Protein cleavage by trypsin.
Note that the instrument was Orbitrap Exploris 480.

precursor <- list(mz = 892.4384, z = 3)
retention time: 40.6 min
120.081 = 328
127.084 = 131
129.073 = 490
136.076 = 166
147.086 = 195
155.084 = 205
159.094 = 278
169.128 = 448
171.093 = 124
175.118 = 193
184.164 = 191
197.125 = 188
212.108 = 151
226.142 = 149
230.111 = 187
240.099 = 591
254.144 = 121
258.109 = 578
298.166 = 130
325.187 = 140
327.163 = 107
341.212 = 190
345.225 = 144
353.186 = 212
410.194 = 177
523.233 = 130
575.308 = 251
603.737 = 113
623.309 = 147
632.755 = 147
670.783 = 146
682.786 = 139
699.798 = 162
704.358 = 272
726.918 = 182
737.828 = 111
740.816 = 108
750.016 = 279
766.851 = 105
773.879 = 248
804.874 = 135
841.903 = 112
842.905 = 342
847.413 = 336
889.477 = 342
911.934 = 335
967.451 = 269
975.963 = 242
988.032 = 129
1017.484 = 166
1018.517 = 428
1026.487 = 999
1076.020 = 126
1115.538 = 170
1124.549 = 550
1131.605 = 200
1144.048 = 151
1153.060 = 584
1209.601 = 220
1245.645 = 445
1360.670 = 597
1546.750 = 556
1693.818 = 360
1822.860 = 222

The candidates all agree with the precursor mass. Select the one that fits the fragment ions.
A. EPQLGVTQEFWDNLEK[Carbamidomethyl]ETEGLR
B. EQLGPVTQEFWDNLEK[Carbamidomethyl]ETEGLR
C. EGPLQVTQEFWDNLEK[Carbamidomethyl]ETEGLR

Which one? B, EQLGPVTQEFWDNLEK[Carbamidomethyl]ETEGLR.

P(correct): 0.90
Fragment ions: {"120.08": "F immonium", "159.09": "W immonium", "175.12": "y1", "230.11": "a2", "240.10": "b2-H2O", "258.11": "b2", "345.23": "y3", "353.19": "b3-H2O", "704.36": "y6", "773.88": "y12^2", "847.41": "y13^2", "889.48": "y7", "911.93": "y14^2", "967.45": "y15-NH3^2", "975.96": "y15^2", "1017.48": "y16-H2O^2", "1018.52": "y8", "1026.49": "y16^2", "1076.02": "y17^2", "1115.54": "y18-H2O^2", "1124.55": "y18^2", "1131.61": "y9", "1144.05": "y19-H2O^2", "1153.06": "y19^2", "1209.60": "y20^2", "1245.65": "y10", "1360.67": "y11", "1546.75": "y12", "1693.82": "y13", "1822.86": "y14"}